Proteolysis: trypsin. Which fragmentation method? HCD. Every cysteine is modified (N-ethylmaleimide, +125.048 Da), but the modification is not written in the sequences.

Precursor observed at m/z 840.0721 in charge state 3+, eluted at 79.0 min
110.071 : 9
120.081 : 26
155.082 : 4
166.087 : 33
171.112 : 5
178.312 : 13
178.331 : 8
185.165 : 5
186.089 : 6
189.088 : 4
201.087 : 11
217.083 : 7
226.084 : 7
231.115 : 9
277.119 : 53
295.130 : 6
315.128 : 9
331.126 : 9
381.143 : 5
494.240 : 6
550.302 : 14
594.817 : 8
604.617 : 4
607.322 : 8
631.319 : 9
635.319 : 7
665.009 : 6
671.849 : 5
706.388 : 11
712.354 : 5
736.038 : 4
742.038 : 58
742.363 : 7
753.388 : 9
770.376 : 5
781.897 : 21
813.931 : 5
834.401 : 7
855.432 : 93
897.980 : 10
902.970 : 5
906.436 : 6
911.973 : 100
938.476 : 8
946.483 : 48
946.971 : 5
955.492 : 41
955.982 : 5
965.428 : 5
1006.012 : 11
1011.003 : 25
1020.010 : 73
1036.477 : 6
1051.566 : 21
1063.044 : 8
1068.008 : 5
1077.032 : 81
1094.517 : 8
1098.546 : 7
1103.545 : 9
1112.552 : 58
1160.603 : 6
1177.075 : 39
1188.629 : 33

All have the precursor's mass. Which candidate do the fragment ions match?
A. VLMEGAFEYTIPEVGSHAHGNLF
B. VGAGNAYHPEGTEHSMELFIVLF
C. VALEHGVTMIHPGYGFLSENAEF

VALEHGVTMIHPGYGFLSENAEF, listed as C.

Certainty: firm, 99%
Matched peaks:
166.087 y1 +F
295.130 y2 +E
171.112 b2 +VA
550.302 b5 +LEH
607.322 b6 +G
706.388 b7 +V
938.476 b9 +TM
1051.566 b10 +I
1188.629 b11 +H
594.817 b11^2+
671.849 b13^2+ +PG
753.388 b14^2+ +Y
781.897 b15^2+ +G
855.432 b16^2+ +F
911.973 b17^2+ +L
955.492 b18^2+ +S
1020.010 b19^2+ +E
1077.032 b20^2+ +N
1112.552 b21^2+ +A
1177.075 b22^2+ +E
277.119 y2-18
902.970 b17-18^2+
946.483 b18-18^2+
1011.003 b19-18^2+
1103.545 b21-18^2+
834.401 prec-17^3+
155.082 internal PG
186.089 internal NA
189.088 internal SE-28
201.087 internal AE
217.083 internal SE
331.126 internal SEN
635.319 internal PGYGFL
110.071 immonium H
120.081 immonium F